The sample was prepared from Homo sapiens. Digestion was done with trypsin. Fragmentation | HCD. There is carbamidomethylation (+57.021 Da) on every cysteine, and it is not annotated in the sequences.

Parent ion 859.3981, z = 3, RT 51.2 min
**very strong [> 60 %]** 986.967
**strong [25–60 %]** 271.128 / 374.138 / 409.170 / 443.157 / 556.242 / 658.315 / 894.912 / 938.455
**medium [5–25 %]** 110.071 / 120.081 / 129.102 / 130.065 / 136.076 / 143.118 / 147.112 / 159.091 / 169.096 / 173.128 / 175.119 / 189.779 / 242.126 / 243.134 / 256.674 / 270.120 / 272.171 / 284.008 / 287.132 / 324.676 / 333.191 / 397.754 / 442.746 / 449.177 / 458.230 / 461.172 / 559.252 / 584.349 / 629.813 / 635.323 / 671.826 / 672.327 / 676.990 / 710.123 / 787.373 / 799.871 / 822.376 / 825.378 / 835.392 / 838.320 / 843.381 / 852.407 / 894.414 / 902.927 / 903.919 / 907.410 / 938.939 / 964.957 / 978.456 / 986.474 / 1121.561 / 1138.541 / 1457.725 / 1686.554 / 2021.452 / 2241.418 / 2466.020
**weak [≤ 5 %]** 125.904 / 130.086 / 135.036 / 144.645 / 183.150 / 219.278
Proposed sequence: ELCSLPATNTETHPAKDETFWK as its M+1 isotope (90%)
Modifications: only the fixed ones; Theoretical neutral mass: 2574.2061 Da; Cleavages seen: 11 of 21; Protein: Protein TESPA1 (TESPA1, A2RU30); Species: Homo sapiens; Stretches of unproven order: E1-L2, C3-L5, T10-T12, P14-K16, D17-F20
Fragment annotation:
147.112: y1
333.191: y2
825.378: y6
1121.561: y9
629.813: y10++
852.407: y14++
902.927: y15++
938.455: y16++
986.967: y17++
243.134: b2
986.474: b9
129.102: y1-H2O
130.086: y1-NH3
671.826: y11-NH3++
894.414: y15-NH3++
978.456: y17-NH3++
287.132: internal ATN
110.071: imm. H
120.081: imm. F
159.091: imm. W
672.327: y11-NH3++ M+1
894.912: y15-NH3++ M+1